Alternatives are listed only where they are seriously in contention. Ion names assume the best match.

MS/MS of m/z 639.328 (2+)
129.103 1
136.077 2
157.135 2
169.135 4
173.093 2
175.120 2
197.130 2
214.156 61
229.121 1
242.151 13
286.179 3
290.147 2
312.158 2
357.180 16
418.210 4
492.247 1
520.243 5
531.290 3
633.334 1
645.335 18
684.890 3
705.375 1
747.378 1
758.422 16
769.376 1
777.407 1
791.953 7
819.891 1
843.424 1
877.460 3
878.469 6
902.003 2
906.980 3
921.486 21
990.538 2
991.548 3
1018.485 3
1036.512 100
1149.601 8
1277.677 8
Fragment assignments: [(175.120, "y1"), (290.147, "y2"), (418.210, "y3"), (531.290, "y4"), (645.335, "y5"), (758.422, "y6"), (921.486, "y7"), (1036.512, "y8"), (1149.601, "y9"), (242.151, "b2"), (357.180, "b3"), (520.243, "b4"), (633.334, "b5"), (747.378, "b6"), (843.424, "b7-NH3"), (214.156, "a2"), (492.247, "a4"), (229.121, "internal-ID"), (136.077, "Imm-Y")]
Best candidate: (cam)-AIDYLNIQDR
Reliability: medium, 80%
Neutral mass: 1276.641 Da

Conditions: The sample was prepared from Diplonema papillatum. The study examines the composition of the mitochondrial pyruvate dehydrogenase complex in the marine diplonemid Paradiplonema papillatum, where the usual E1 subunit is replaced by a prokaryote-derived aceE protein. Whole cells, cytosol and purified mitochondria were each analysed label-free in four biological replicates with two technical replicates, to assess protein abundance and mitochondrial enrichment. Recorded for this sample: strain: ATCC 50162; material: cells; medium: ocean salt medium with 1% horse serum and 0.04% yeast extract; time: late exponential phase. Digestion of the proteins employed trypsin. These spectra were measured on LTQ Orbitrap Elite. The peak lists were processed by MaxQuant, which moves fragments of known charge to their 1+ m/z.